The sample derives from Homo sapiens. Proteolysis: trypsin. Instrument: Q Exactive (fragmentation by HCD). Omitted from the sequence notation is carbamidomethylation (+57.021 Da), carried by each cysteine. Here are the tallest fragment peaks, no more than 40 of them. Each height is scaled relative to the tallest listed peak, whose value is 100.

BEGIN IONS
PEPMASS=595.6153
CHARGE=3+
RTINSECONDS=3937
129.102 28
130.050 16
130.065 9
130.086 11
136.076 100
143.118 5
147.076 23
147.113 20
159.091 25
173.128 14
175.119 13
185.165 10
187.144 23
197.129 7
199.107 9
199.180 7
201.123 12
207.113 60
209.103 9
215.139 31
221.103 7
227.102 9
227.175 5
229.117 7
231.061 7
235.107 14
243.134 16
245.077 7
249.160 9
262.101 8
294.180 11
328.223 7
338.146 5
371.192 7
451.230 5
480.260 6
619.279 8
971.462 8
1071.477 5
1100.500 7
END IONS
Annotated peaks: 129.102 (y1-H2O), 130.086 (y1-NH3), 136.076 (imm(Y)), 147.113 (y1), 159.091 (imm(W)), 207.113 (a2), 209.103 (AH internal), 215.139 (LE-CO internal), 235.107 (b2), 243.134 (LE internal), 294.180 (y2), 338.146 (EAH internal), 451.230 (LEAH internal), 480.260 (y3), 619.279 (y9(2+)), 971.462 (y7), 1100.500 (y8)
Candidates:
1. AYLEAHETFNEWFK, 99%
Modified residues: none | Calculated mass: 1783.8206 Da | Precursor mass error: +2.0 ppm | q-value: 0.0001 | Source protein: Nuclear pore complex protein Nup107 (NUP107, P57740) | Organism: Homo sapiens | Stretches of unproven order: A1-Y2, L3-A5, T8-E11